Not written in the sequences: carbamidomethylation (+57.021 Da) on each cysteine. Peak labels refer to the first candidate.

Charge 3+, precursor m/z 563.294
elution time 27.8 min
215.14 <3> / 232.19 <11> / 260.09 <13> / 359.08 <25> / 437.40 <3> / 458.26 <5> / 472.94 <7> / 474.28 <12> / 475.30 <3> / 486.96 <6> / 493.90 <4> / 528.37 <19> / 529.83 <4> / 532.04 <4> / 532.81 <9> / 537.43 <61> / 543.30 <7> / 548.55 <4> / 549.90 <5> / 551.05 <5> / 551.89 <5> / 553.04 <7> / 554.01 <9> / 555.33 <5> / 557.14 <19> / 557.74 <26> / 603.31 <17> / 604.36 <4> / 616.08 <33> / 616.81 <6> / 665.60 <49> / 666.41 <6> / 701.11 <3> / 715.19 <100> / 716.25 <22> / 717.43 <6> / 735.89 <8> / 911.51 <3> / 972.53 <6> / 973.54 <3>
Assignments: 474.28 -> y4, 603.31 -> y5, 529.83 -> y9^2, 616.08 -> y11^2, 715.19 -> y13^2, 260.09 -> b2, 458.26 -> b4, 437.40 -> b8^2, 972.53 -> b9, 486.96 -> b9^2, 543.30 -> b10^2, 701.11 -> b13^2, 232.19 -> a2, 359.08 -> b3 or y3, 665.60 -> y12^2 or b12^2, 475.30 -> y4+i, 604.36 -> y5+i, 973.54 -> b9+i
Interpretation: CVVVGDKDVLEDAIR
Confidence in the match: secure, 99%
Mods: only the fixed ones
Molecular formula: C71H122N20O25S
Theoretical neutral mass: 1686.8611 Da
Order not fixed by the main ion series: C1-V2, G5-D6, K7-D8, D12-A13, I14-R15

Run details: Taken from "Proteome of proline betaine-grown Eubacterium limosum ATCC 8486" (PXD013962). Species sampled: Eubacterium limosum. Conditions of this sample: strain: ATCC 8486; material: cells; medium: defined medium with 50 mM proline betaine; treatment: growth substrate proline betaine. Cleaved with trypsin. Which instrument? Orbitrap Fusion. Fragment masses are of low resolution, good to about 0.5 m/z.